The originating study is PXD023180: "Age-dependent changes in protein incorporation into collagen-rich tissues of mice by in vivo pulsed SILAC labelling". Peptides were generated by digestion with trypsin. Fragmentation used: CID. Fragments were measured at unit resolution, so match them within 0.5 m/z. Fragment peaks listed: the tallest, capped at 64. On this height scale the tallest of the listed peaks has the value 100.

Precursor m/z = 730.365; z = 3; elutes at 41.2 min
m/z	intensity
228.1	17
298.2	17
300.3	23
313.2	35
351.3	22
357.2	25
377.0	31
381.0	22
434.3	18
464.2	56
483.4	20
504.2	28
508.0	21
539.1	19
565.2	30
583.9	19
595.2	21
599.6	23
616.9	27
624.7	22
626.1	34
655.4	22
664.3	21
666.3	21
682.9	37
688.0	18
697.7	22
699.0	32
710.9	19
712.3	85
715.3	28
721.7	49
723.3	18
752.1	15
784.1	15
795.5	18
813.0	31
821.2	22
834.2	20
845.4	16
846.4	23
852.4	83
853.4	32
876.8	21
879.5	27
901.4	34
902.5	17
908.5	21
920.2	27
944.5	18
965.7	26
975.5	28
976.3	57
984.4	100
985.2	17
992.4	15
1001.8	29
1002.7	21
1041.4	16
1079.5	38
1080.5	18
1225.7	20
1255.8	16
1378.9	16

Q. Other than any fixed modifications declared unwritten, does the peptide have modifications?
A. Yes, this peptide has a heavy SILAC label on K2 and a heavy SILAC label on K19.

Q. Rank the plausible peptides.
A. SK(+6.02)ELTTEIDSNIEQMSSHK(+6.02) [99%]

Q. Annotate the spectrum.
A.
377.0,y3+
595.2,y5+
298.2,y5++
723.3,y6+
852.4,y7+
483.4,y8++
1079.5,y9+
583.9,y10++
697.7,y12++
813.0,y14++
920.2,y16++
984.4,y17++
351.3,b3+
565.2,b5+
666.3,b6+
795.5,b7+
908.5,b8+
975.5,y17-H2O++
464.2,y4+ or b4+
853.4,y7+ isotope
1080.5,y9+ isotope

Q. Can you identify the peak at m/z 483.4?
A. The ion at m/z 483.4 is y8++, corresponding to the last 8 residues (IEQMSSHK), charge 2+.